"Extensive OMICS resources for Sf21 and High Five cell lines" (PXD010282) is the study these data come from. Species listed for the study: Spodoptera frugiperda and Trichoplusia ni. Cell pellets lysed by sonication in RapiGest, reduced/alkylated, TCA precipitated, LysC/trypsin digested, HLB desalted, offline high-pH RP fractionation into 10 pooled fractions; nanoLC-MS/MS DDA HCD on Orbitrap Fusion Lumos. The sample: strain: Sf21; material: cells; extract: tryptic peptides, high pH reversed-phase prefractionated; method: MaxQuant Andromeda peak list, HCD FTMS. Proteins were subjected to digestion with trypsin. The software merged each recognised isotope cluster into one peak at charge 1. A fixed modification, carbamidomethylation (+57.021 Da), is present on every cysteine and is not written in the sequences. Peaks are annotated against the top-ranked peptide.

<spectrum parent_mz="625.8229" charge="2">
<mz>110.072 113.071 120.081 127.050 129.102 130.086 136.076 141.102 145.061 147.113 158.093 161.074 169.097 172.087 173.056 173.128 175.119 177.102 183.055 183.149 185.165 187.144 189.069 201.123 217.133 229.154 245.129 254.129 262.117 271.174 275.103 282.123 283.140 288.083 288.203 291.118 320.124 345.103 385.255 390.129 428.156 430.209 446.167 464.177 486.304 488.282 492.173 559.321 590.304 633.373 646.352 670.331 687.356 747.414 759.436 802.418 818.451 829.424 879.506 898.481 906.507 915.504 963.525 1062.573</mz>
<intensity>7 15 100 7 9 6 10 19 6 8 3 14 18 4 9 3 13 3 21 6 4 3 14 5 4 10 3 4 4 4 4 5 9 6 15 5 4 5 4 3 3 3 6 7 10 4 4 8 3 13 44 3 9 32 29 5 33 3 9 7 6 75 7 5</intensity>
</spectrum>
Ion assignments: 229.154 -> y2 +PI, 385.255 -> y3 +R, 486.304 -> y4 +T, 633.373 -> y5 +F, 747.414 -> y6 +N, 818.451 -> y7 +A, 915.504 -> y8 +P, 1062.573 -> y9 +F, 189.069 -> b2 +GM, 898.481 -> y8-17, 161.074 -> a2, 141.102 -> int(PA-28), 169.097 -> int(PA), 217.133 -> int(FP-28), 245.129 -> int(FP), 262.117 -> int(NF), 283.140 -> int(PAN), 430.209 -> int(FPAN), 687.356 -> int(PANFTR), 120.081 -> immonium F
Suggested sequence: GMFPANFTRPI (prob. 99%)
Calculated mass: 1249.6278 Da; Explained intensity: 53%; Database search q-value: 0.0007; Observed mass: 1249.631 Da; Residues whose order the peaks leave open: G1-M2, P10-I11